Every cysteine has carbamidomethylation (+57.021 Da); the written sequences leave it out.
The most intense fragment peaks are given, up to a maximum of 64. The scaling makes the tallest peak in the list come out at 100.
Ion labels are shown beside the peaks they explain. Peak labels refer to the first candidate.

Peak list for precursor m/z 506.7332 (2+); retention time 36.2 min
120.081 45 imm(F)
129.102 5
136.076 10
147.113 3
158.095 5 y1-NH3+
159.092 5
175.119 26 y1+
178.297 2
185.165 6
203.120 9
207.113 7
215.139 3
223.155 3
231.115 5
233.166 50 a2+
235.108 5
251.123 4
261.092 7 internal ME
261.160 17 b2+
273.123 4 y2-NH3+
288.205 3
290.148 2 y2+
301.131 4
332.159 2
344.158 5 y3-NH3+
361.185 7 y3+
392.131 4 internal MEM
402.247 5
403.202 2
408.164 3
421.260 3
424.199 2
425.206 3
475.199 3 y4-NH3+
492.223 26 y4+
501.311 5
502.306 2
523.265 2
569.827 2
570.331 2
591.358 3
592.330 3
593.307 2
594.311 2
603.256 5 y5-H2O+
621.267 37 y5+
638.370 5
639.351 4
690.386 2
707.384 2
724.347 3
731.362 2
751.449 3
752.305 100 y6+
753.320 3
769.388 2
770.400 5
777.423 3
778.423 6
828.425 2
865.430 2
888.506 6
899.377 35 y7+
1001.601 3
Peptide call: LFMEMADR
Confidence: 99%
Could also be: none
Mods: none | Elemental formula: C43H69N11O13S2 | Mass error: +0.1 ppm | Explained intensity: 69% | Bonds covered: 7 of 7 | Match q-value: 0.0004 | Source protein: Alpha-N-acetylgalactosaminidase (Naga, Q9QWR8) | Protein positions: 54-61 | Protein's organism: Mus musculus | Order taken from the database: none

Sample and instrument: Species of origin: Mus musculus. Sample conditions: material: liver; extract: carbamyl-lysine peptide immunoenrichment. Proteins were subjected to digestion with trypsin. Instrument: Orbitrap Fusion Lumos (fragmentation by HCD).